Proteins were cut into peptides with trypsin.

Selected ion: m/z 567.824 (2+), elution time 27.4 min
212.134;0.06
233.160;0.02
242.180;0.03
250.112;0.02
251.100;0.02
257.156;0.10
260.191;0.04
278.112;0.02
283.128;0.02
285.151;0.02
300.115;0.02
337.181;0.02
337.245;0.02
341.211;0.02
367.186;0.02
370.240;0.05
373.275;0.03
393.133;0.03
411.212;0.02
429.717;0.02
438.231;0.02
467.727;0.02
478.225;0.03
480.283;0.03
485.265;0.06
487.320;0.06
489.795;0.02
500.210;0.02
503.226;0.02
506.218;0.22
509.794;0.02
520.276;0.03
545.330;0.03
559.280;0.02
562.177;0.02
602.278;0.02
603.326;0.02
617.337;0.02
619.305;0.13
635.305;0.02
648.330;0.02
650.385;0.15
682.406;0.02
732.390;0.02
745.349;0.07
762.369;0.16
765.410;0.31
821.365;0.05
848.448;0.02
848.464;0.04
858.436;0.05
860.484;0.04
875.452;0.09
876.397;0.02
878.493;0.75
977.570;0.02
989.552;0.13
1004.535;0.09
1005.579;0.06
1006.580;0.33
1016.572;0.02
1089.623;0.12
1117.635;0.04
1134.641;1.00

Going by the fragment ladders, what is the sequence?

A precursor at m/z 567.824 with charge 2+ means a neutral mass of 1133.633 Da.

y series, C-terminal end first, starting from the mass of water plus a proton (19.018):
y2 260.191: +241.173 = a gap that could be K + L/I
y3 373.275: +113.084 = L/I
y4 487.320: +114.045 = N
y5 650.385: +163.065 = Y
y6 765.410: +115.025 = D
y7 878.493: +113.083 = L/I
y8 1006.580: +128.087 = K
From the final y ion to the full peptide (MH+): 128.06 = A with the terminal +57.02

b ladder, read from the N-terminal end, beginning with a proton (1.007):
b2 257.156: +256.149 = a gap that could be K + Q
b3 370.240: +113.084 = L/I
b4 485.265: +115.025 = D
b5 648.330: +163.065 = Y
b6 762.369: +114.039 = N
b7 875.452: +113.083 = L/I
Subtracting water and the last b ion from MH+: 241.18 = a gap that could be K + L/I

Reading, N- to C-terminus: (+57.02)-AKLDYNL[241.173 Da] (unresolved stretches are given as masses). Mass does not tell L from I, so L stands for either.

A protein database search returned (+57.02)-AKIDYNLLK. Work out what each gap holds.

- LK: calculated 241.179, observed 241.173
The whole peptide comes to 1133.644 Da, against 1133.633 measured.

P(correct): 85%
Fragment ions:
| m/z | ion |
|---|---|
| 257.156 | b(2) |
| 260.191 | y(2) |
| 278.112 | int YN |
| 370.240 | b(3) |
| 373.275 | y(3) |
| 393.133 | int DYN |
| 429.717 | b(7)-17^2+ |
| 438.231 | b(7)^2+ |
| 485.265 | b(4) |
| 487.320 | y(4) |
| 506.218 | int IDYN |
| 648.330 | b(5) |
| 650.385 | y(5) |
| 745.349 | b(6)-17 |
| 762.369 | b(6) |
| 765.410 | y(6) |
| 858.436 | b(7)-17 |
| 860.484 | y(7)-18 |
| 875.452 | b(7) |
| 878.493 | y(7) |
| 989.552 | y(8)-17 |
| 1006.580 | y(8) |
| 1134.641 | prec |